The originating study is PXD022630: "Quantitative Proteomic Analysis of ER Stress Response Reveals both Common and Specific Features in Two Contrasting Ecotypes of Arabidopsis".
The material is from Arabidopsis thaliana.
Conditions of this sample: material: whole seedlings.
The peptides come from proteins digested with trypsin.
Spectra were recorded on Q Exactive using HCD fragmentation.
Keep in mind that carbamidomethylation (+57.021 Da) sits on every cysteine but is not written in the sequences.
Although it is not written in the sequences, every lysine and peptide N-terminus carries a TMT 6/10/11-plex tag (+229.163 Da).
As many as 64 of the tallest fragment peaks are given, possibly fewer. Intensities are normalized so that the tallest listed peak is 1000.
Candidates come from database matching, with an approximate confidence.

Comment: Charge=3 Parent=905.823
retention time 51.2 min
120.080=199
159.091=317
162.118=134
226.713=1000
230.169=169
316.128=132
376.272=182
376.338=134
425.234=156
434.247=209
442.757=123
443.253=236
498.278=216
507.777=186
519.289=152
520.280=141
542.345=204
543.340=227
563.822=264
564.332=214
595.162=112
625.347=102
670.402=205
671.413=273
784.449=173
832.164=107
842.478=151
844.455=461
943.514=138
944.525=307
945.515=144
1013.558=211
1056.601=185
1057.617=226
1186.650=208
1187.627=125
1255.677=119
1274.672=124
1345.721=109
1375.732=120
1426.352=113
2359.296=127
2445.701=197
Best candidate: GIAAQNTQLFAWEIVPVEVSTGR [0.90]
Calculated mass: 2714.4595 Da; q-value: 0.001; Residues whose order the peaks leave open: G1-A4, T7-Q8, L9-E13, P16-E18, V19-R23
Fragment matches: {"F immonium": 120.08, "W immonium": 159.09, "whole tag": 230.17, "internal VPVE": 425.23, "y5": 519.29, "y10-17^2+": 520.28, "b4": 542.35, "b5": 670.40, "b6": 784.45, "y8": 844.46, "y9": 943.51, "b8": 1013.56, "y10": 1056.60, "y10 isotope": 1057.62, "b10-18": 1255.68}